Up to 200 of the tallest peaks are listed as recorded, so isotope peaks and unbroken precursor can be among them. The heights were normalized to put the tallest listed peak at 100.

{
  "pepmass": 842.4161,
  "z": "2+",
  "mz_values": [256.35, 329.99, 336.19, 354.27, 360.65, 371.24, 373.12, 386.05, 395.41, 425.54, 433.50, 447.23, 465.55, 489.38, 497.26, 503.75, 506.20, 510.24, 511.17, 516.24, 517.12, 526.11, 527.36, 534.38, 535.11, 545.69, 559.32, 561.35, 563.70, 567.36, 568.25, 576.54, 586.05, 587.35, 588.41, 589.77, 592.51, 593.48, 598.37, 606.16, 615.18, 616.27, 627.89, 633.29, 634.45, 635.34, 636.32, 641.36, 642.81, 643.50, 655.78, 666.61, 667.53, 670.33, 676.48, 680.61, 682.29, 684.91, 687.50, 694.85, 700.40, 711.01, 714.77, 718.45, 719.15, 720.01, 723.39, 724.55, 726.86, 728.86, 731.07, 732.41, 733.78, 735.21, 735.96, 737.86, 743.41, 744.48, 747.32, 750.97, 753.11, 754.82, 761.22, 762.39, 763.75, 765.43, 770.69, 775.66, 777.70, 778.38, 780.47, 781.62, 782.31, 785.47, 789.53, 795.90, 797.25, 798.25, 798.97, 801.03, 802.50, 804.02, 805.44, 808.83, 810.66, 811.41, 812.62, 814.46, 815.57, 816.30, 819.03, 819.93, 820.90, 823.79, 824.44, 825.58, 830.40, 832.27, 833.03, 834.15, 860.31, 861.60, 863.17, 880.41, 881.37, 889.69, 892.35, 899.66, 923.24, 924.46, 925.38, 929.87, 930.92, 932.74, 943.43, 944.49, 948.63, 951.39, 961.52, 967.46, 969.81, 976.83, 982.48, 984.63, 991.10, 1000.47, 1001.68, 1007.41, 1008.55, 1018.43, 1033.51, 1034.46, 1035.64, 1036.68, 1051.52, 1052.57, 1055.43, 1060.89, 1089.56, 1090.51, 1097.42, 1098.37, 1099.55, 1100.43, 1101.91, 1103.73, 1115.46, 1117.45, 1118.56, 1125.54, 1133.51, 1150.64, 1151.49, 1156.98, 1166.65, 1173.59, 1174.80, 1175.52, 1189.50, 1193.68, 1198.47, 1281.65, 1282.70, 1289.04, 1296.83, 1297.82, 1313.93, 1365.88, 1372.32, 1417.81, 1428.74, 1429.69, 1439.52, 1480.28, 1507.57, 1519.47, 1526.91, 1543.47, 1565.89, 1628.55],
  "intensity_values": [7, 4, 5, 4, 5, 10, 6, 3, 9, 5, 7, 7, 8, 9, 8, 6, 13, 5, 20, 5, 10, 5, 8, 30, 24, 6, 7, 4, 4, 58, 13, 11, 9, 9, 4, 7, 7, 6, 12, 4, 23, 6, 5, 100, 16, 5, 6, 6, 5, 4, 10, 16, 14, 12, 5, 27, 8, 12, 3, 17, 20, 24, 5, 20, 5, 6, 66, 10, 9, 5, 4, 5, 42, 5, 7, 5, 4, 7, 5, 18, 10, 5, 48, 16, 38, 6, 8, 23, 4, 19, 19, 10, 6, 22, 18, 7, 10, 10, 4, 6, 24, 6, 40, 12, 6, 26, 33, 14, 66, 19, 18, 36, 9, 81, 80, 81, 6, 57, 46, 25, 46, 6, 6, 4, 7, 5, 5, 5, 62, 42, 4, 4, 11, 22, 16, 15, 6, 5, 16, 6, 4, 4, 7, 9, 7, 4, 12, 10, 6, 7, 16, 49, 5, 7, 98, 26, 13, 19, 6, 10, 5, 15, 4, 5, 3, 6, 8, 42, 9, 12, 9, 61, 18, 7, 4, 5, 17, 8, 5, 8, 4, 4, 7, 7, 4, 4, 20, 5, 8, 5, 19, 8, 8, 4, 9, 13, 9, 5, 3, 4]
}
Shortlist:
  [Carbamidomethyl]-TPDYVQVTGVGDFTK (fairly confident)
Mass error: +1.5 ppm
Intensity explained: 34%
Cleavages seen: 12 of 14
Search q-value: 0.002
Source protein: Carbohydrate-binding module family 13 protein (M408DRAFT_329827, A0A0C3ATL2)
Location: 241-255
Taxon: Serendipita vermifera
Neutral mass: 1682.818 Da
Labelled peaks:
mz,ion
371.24,b3
395.41,y3
506.20,a4
510.24,y4
516.24,b4-H2O
534.38,b4
567.36,y5
568.25,y5 iso1
615.18,b5-H2O
616.27,b5-H2O iso1
633.29,b5
634.45,b5 iso1
723.39,y7
724.55,y7 iso1
743.41,b6-H2O
761.22,b6
762.39,b6 iso1
763.75,y14++
824.44,y8
860.31,b7
923.24,y9
943.43,b8-H2O
961.52,b8
1000.47,b9-H2O
1018.43,b9
1033.51,y10-H2O
1051.52,y10
1052.57,y10 iso1
1100.43,b10-NH3
1117.45,b10
1118.56,b10 iso1
1150.64,y11
1151.49,y11 iso1
1428.74,y13
1429.69,y13 iso1

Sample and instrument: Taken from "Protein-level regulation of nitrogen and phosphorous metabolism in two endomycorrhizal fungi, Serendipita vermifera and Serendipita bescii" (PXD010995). Sampled organism(s): Serendipita vermifera MAFF 305830. Experimental condition: method: 2D LC-MS/MS, LTQ Orbitrap. For digestion, trypsin was used. Low-resolution MS/MS; allow 0.5 m/z on fragment masses.